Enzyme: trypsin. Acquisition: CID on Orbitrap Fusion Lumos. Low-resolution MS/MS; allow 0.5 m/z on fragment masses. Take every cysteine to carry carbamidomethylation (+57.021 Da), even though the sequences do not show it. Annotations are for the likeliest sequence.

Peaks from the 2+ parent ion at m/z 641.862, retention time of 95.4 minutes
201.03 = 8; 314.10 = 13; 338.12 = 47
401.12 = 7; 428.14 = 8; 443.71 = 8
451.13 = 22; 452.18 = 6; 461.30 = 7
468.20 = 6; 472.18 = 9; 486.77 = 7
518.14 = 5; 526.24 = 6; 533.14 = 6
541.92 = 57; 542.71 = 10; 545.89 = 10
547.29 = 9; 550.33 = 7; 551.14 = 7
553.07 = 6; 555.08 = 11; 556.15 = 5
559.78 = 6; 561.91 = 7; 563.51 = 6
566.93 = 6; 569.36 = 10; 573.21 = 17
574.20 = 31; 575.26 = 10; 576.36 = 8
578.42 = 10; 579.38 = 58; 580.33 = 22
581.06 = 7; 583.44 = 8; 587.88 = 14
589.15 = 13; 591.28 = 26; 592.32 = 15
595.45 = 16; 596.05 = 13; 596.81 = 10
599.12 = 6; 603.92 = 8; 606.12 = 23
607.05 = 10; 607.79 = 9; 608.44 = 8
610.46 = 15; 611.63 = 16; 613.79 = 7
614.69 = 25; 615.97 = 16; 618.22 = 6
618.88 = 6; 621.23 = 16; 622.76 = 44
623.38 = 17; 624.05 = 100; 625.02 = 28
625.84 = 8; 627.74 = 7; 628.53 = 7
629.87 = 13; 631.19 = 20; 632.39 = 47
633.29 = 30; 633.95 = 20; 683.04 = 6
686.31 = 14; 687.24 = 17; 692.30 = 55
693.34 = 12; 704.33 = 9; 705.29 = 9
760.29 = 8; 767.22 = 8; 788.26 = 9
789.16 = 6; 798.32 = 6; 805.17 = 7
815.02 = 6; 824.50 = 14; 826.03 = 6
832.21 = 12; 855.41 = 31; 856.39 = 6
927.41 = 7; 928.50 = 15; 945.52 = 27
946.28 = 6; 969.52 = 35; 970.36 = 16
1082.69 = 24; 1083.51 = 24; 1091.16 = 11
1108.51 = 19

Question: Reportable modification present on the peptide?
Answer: The answer is no.

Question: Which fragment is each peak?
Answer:
  201.03 b2
  314.10 b3
  338.12 y2
  451.13 y3
  452.18 y3 isotope
  541.92 y8^2+
  573.21 b5-H2O
  574.20 b5-NH3
  575.26 b5-NH3 isotope
  579.38 y4
  580.33 y4 isotope
  591.28 b5
  632.39 precursor-H2O^2+
  686.31 b6-H2O
  692.30 y5
  693.34 y5 isotope
  704.33 b6
  855.41 y6
  856.39 y6 isotope
  927.41 b8-H2O
  928.50 b8-NH3
  945.52 b8
  969.52 y7
  970.36 y7 isotope
  1082.69 y8
  1108.51 b9

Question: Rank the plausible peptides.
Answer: SILNYLQLYR
Chance of being right: 99%
Next best: none found

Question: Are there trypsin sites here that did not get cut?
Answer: No site was missed.

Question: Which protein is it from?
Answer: Uncharacterized protein (PIBRA_LOCUS9384, A0A9P0XCH2, Pieris brassicae), residues 190 to 199 (other genes whose proteins hold it: 1).